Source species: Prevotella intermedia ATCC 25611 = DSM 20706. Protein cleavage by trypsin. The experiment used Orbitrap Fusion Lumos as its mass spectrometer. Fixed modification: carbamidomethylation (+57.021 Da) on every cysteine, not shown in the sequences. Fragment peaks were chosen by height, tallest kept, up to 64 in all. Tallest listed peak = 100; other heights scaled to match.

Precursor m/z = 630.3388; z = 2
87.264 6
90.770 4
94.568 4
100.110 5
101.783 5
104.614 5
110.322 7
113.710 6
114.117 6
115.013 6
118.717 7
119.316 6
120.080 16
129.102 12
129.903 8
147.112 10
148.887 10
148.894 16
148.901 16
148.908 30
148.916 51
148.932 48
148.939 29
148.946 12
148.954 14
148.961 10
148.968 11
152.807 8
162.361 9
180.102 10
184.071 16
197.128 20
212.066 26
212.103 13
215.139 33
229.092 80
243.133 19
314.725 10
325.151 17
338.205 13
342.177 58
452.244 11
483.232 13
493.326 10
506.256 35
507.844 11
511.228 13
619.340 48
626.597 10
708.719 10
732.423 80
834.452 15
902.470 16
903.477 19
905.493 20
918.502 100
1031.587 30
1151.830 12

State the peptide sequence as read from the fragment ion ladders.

A neutral mass of 1258.663 Da follows from the precursor at m/z 630.3388 with charge 2+.

y ions in order from the C-terminus, measured from water plus a proton (19.018):
y1 147.112: +128.094 = K
y? 506.256: +359.144 = an unresolved gap
y? 619.340: +113.084 = L/I
y? 732.423: +113.083 = L/I
y? 918.502: +186.079 = W
y? 1031.587: +113.085 = L/I
MH+ - last y ion: 228.08 = a gap that may be M + P, or N + N (this step gives no order)

The b ions, taken from the N-terminus, build up from a proton (1.007):
b2 229.092: +228.085 = a gap that may be M + P, or N + N (this step gives no order)
b3 342.177: +113.085 = L/I

From these steps alone: [228.085]LWLL[359.144]K. Mass does not tell L from I, so L stands for either.

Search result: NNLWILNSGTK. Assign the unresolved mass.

228.085 Da is NN, whose residues add up to 228.086.
359.144 Da is NSGT, whose residues add up to 359.144.
Whole peptide: calculated 1258.667 Da, measured 1258.663.

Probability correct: 99%
Labelled peaks: 918.50 [y8], 732.42 [y7], 229.09 [b2], 342.18 [b3], 619.34 [y6], 506.26 [y5], 1031.59 [y9], 212.07 [b2-NH3], 325.15 [b3-NH3], 511.23 [b4-NH3], 129.10 [y1-H2O], 147.11 [y1]